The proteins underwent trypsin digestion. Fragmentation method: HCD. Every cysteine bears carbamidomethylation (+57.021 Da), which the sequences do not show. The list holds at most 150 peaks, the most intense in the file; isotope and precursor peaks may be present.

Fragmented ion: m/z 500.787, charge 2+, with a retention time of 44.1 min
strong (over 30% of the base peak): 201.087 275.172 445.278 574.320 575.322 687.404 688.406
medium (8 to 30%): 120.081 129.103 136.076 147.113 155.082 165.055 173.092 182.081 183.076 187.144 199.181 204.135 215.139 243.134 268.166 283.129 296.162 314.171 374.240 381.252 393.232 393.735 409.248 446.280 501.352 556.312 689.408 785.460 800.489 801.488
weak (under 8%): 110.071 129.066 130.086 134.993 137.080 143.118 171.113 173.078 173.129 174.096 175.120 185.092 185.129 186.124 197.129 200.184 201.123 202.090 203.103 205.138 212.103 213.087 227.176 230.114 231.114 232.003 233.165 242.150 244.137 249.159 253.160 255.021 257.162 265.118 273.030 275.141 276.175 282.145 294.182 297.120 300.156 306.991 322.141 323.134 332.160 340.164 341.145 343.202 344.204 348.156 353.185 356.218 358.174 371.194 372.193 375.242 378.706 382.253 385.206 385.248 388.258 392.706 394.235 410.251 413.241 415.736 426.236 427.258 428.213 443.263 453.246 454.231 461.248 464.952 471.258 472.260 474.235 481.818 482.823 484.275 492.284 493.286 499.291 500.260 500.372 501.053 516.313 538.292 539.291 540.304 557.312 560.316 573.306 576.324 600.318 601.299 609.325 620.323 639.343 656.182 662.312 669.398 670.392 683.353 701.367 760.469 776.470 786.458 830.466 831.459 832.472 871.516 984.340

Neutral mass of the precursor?
Using (m/z − 1.00728) × 2, the mass is 999.559 Da.

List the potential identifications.
1. Q(+0.98)ALLEAVAGK, 99%

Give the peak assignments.
147.11: y1, 204.14: y2, 275.17: y3, 374.24: y4, 445.28: y5, 574.32: y6, 687.40: y7, 344.20: y7^2, 800.49: y8, 201.09: b2, 314.17: b3, 427.26: b4, 129.10: y1-H2O, 130.09: y1-NH3, 186.12: y2-H2O, 257.16: y3-H2O, 556.31: y6-H2O, 669.40: y7-H2O, 183.08: b2-H2O, 296.16: b3-H2O, 409.25: b4-H2O, 538.29: b5-H2O, 609.33: b6-H2O, 173.09: a2, 129.07: int AG, 143.12: int AV-CO, 171.11: int AV, 185.13: int AL, 199.18: int LL-CO, 215.14: int LE-CO, 227.18: int LL, 242.15: int AVA, 243.13: int LE, 282.15: int EAV-H2O, 300.16: int EAV, 356.22: int LLE, 371.19: int EAVA, 413.24: int LEAV, 174.10: a2 iso1, 200.18: int LL-CO iso1, 202.09: b2 iso1, 205.14: y2 iso1, 244.14: int LE iso1, 276.18: y3 iso1, 375.24: y4 iso1, 410.25: b4-H2O iso1, 446.28: y5 iso1, 539.29: b5-H2O iso1, 557.31: y6-H2O iso1, 575.32: y6 iso1, 576.32: y6 iso2, 688.41: y7 iso1, 689.41: y7 iso2, 801.49: y8 iso1

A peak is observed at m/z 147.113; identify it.
The peak at m/z 147.113 belongs to y1, i.e. the last residue (K), charge 1+.

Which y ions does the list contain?
y1, y2, y3, y4, y5, y6, y7 and y8.